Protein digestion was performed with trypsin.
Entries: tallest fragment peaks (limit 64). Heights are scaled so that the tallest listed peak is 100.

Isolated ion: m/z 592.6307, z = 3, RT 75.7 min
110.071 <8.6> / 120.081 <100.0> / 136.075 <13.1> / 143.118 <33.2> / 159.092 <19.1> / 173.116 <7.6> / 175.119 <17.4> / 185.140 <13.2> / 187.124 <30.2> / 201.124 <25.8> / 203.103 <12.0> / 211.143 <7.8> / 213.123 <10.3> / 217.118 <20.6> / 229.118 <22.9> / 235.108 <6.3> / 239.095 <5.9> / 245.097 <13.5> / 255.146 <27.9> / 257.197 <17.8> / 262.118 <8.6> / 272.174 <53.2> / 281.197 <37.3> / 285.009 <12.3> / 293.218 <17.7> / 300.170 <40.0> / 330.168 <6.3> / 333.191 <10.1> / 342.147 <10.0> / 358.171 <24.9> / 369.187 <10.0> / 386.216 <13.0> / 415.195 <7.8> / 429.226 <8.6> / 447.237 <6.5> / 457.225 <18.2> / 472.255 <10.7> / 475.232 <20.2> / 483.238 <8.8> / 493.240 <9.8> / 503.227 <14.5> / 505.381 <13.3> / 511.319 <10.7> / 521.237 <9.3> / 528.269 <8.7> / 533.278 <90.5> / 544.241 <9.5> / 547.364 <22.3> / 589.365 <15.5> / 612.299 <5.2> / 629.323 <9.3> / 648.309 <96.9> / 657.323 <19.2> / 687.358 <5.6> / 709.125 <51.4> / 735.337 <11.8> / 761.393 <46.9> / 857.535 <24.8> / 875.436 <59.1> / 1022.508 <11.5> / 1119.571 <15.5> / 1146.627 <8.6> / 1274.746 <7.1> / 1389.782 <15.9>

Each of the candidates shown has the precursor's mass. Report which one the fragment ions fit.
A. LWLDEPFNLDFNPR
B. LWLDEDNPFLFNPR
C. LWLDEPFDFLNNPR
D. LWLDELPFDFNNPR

Which one? A, LWLDEPFNLDFNPR. In terms of matched b and y ions, the counts are 11 for A, 7 for B, 8 for C and 6 for D.

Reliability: 99%
Annotated peaks:
120.08 → imm F
159.09 → imm W
175.12 → y1
201.12 → int. LD-CO
229.12 → int. LD
255.15 → y2-NH3
262.12 → int. FN
272.17 → y2
300.17 → b2
369.19 → y3-NH3
386.22 → y3
415.20 → int. WLD
472.26 → int. PFNL
533.28 → y4
544.24 → int. WLDE
648.31 → y5
657.32 → b5
761.39 → y6
875.44 → y7
1022.51 → y8
1119.57 → y9